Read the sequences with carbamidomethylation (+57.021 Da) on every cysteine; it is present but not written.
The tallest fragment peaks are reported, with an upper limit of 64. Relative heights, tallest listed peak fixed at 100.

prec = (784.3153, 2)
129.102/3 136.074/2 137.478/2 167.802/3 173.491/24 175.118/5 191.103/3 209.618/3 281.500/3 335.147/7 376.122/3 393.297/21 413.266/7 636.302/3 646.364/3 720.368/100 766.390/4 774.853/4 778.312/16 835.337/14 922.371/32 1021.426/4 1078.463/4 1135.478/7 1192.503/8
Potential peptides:
1. SAGCGGGVSGPGSSDCR (secure)
PTMs: only the fixed ones; Error: +0.6 ppm; From protein: Ral guanine nucleotide dissociation stimulator-like 2 (Rgl2, Q61193); Organism: Mus musculus; Precursor neutral mass: 1566.616 Da; Order not fixed by the main ion series: S1-C4, P11-D15
Marked peaks: y_9 at 922.371, y_7 at 778.312, y_8 at 835.337, y_13 at 1192.503, y_2 at 335.147, y_12 at 1135.478, y_1 at 175.118, y_11 at 1078.463, y_10 at 1021.426, b_4 at 376.122

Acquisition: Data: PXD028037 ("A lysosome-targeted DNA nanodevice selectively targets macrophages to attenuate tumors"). The sample is from Mus musculus. The sample was digested using trypsin. MS instrument: Orbitrap Fusion Lumos | fragmentation: HCD.